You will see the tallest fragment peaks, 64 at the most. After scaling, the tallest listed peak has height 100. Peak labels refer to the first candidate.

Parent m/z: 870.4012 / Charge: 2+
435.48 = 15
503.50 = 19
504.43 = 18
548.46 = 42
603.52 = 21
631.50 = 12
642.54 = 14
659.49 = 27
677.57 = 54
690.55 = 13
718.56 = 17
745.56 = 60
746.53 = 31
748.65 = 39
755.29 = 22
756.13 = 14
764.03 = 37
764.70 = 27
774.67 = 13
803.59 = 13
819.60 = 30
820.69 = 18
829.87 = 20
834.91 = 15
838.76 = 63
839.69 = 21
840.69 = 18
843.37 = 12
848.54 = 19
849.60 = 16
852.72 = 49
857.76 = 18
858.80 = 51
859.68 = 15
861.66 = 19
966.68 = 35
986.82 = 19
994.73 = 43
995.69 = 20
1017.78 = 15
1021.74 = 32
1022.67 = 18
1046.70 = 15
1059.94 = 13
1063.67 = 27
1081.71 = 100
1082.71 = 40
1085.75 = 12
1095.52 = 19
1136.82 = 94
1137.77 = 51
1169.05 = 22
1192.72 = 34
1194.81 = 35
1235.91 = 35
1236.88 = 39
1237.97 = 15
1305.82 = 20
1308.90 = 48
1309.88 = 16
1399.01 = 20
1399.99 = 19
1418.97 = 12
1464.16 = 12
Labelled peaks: {"435.48": "y3", "548.46": "y4", "677.57": "y5", "748.65": "y6", "819.60": "y7", "966.68": "y8", "1081.71": "y9", "1194.81": "y10", "1308.90": "y11", "690.55": "y12 2+", "659.49": "b7", "1063.67": "b11", "1192.72": "b12", "1305.82": "b13", "1418.97": "b14", "642.54": "b7-NH3", "631.50": "a7", "861.66": "prec-H2O 2+", "820.69": "y7 isotope", "1082.71": "y9 isotope", "1309.88": "y11 isotope"}
Assignment: ASDSANLDM(ox)AAELLM(ox)R
Posterior probability: 99%
Modifications: oxidation on M9 and oxidation on M15; Precursor error: +0.7 ppm; Precursor neutral mass: 1738.788 Da

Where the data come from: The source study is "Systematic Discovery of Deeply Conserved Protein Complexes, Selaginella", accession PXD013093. The biological source of the sample is Selaginella moellendorffii. Recorded for this sample: run type: fraction series; material: green tissue; extract: native protein extract, size exclusion chromatography; fraction: SEC fraction 20. Proteolytic enzyme: trypsin. Instrument: Orbitrap Fusion Lumos. Fragments were measured at unit resolution, so match them within 0.5 m/z.